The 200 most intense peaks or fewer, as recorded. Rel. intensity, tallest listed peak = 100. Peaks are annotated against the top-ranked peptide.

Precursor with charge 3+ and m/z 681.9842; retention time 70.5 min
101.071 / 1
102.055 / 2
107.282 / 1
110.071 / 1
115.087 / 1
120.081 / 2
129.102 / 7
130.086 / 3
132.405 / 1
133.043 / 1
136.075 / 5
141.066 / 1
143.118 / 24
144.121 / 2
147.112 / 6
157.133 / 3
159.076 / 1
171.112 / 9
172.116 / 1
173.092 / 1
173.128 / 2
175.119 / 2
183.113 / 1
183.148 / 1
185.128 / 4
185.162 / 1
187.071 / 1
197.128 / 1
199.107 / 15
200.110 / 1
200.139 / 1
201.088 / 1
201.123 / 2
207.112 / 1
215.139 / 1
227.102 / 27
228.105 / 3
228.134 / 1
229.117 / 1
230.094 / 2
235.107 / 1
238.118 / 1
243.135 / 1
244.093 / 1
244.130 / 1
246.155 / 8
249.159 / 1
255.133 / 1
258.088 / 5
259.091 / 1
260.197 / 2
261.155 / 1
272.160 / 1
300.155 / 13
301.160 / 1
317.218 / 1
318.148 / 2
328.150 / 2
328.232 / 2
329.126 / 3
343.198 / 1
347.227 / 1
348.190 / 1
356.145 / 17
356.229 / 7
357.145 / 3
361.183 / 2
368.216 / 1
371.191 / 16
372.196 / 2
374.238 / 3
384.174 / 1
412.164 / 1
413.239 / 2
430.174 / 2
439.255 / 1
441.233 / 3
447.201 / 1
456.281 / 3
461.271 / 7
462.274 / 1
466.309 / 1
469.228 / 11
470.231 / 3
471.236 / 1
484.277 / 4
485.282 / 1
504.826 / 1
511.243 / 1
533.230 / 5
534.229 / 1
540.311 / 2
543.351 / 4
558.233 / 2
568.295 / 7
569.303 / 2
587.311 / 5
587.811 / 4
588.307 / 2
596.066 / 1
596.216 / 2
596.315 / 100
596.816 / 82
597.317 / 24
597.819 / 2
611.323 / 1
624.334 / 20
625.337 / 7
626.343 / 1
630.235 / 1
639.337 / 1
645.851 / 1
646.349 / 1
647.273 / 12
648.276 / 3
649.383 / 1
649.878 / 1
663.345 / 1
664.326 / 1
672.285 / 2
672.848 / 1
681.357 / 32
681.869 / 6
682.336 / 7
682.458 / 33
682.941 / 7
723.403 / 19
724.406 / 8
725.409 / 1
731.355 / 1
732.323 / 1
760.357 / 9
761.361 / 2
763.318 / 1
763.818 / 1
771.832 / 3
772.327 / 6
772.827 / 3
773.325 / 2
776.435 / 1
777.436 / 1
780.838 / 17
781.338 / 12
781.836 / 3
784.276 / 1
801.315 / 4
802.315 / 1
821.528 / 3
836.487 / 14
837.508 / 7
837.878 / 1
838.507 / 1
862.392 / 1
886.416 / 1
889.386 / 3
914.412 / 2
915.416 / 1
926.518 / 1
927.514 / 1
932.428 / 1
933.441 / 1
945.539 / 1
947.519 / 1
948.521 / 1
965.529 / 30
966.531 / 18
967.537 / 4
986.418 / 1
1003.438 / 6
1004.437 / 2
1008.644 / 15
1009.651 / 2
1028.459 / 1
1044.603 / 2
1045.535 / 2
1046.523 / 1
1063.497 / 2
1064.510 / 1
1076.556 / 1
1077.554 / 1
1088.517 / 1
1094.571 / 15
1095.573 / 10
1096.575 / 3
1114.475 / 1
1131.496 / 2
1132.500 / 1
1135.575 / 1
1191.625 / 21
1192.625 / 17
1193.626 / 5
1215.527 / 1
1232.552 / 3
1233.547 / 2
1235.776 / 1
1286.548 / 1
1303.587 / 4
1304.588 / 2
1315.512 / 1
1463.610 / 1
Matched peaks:
m/z 175.12: y1
m/z 246.16: y2
m/z 361.18: y3
m/z 533.23: y5
m/z 647.27: y6
m/z 760.36: y7
m/z 1003.44: y9
m/z 1131.50: y10
m/z 1232.55: y11
m/z 1303.59: y12
m/z 1463.61: y13
m/z 780.84: y14++
m/z 187.07: b2
m/z 300.16: b3
m/z 371.19: b4
m/z 484.28: b5
m/z 230.09: y4-NH3++
m/z 986.42: y9-NH3
m/z 1114.48: y10-NH3
m/z 1215.53: y11-NH3
m/z 1286.55: y12-NH3
m/z 771.83: y14-H2O++
m/z 772.33: y14-NH3++
m/z 159.08: a2
m/z 272.16: a3
m/z 343.20: a4
m/z 456.28: a5
m/z 329.13: internal-PC[+57.0215]A
m/z 413.24: internal-DIAL
m/z 430.17: internal-PC[+57.0215]AT
m/z 558.23: internal-PC[+57.0215]ATQ
m/z 101.07: Q immonium
m/z 102.06: E immonium
m/z 133.04: C(cam) immonium
m/z 301.16: b3 M+1
m/z 372.20: b4 M+1
m/z 485.28: b5 M+1
m/z 534.23: y5 M+1
m/z 648.28: y6 M+1
m/z 761.36: y7 M+1
m/z 772.83: y14-NH3++ M+1
m/z 773.33: y14-NH3++ M+2
m/z 781.34: y14++ M+1
m/z 781.84: y14++ M+2
m/z 1004.44: y9 M+1
m/z 1132.50: y10 M+1
m/z 1233.55: y11 M+1
m/z 1304.59: y12 M+1
Sequence: ADIALPC[+57.0215]ATQNELNGDDAR [99%]
Modifications: carbamidomethylation on C7
Formula: C82H134N26O33S
Calculated monoisotopic mass: 2042.9327 Da
Precursor mass error: -1.0 ppm
Explained intensity: 18%
Bonds covered: 15 of 18
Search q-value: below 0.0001
Precursor neutral mass: 2042.931 Da
Probable second peptide in the scan: AVPEELVYSGGLK, charge 2, m/z 681.37; its peaks: y1 147.11, b2 171.11, y2 260.20, y3 317.22, y4 374.24, y5 461.27, y6 624.33, b6 639.34, y7 723.40, y8 836.49, y9 965.53, y10 1094.57, y11 1191.63

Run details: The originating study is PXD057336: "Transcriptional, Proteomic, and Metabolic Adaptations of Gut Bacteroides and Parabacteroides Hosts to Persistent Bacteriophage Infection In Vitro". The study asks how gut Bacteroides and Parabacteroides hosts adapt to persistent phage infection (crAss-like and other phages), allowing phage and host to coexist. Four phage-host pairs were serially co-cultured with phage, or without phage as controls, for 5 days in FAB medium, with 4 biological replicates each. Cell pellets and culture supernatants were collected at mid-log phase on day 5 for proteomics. Protein digestion was performed with trypsin. The instrument was Orbitrap Exploris 480, and the fragmentation method was HCD.